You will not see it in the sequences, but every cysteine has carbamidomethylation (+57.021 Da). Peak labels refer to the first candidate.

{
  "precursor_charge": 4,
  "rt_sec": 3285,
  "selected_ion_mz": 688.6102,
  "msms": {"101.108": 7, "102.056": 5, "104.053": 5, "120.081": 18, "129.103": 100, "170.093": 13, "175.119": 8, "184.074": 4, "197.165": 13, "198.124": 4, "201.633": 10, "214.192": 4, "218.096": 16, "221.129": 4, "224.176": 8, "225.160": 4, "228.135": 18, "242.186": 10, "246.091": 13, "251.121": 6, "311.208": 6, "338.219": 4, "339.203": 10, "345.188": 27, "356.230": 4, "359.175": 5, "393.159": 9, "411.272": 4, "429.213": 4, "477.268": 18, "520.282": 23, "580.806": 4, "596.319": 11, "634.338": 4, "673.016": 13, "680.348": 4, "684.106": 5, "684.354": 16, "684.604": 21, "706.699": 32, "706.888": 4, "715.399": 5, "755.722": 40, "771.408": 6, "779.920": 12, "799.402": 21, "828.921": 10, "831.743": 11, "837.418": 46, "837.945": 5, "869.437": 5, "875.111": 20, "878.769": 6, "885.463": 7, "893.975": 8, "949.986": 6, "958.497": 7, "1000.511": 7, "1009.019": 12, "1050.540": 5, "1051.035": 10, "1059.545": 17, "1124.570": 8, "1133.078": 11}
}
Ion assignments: 175.119 -> y_1 +R; 201.633 -> y_3++ +RA; 345.188 -> y_6++ +SAE; 580.806 -> y_10++; 715.399 -> y_12++ +LR; 477.268 -> y_12+++; 779.920 -> y_13++ +E; 520.282 -> y_13+++; 893.975 -> y_15++ +LD; 596.319 -> y_15+++; 958.497 -> y_16++ +E; 1009.019 -> y_17++ +T; 673.016 -> y_17+++; 706.699 -> y_18+++ +T; 1133.078 -> y_19++ +F; 755.722 -> y_19+++; 799.402 -> y_20+++ +M; 875.111 -> y_22+++ +LN; 242.186 -> b_2 +KL; 356.230 -> b_3 +N; 634.338 -> b_5 +MF; 706.888 -> y_12-NH3++; 771.408 -> y_13-NH3++; 828.921 -> y_14-NH3++; 885.463 -> y_15-NH3++; 949.986 -> y_16-NH3++; 1000.511 -> y_17-NH3++; 1050.540 -> y_18-H2O++; 1051.035 -> y_18-NH3++; 1124.570 -> y_19-NH3++; 224.176 -> b_2-H2O; 225.160 -> b_2-NH3; 338.219 -> b_3-H2O; 339.203 -> b_3-NH3; 101.108 -> a_1; 214.192 -> a_2; 684.106 -> prec-H2O++++; 684.354 -> prec-NH3++++; 218.096 -> NM-CO internal; 228.135 -> LN internal; 246.091 -> NM internal; 359.175 -> LNM internal; 393.159 -> NMF internal; 102.056 -> immonium E; 104.053 -> immonium M; 120.081 -> immonium F; 684.604 -> prec-NH3++++ M+1
Peptide matches: {"KLNMFTTELDELRTQLESAERAR": "99%"}
Modifications: none; Chemical formula: C116H195N35O40S; Matched intensity: 68%; Bonds covered: 14 of 22; Neutral mass: 2750.412 Da; Order taken from the database: L9-D10, L12-R13, T14-E17, S18-E20, R21-A22

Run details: Sample species: Macrostomum lignano. Experimental condition: strain: DV1; material: tail tissue; extract: deglycosylated. Proteolysis was carried out with Lys-N. Acquired on Q Exactive with HCD.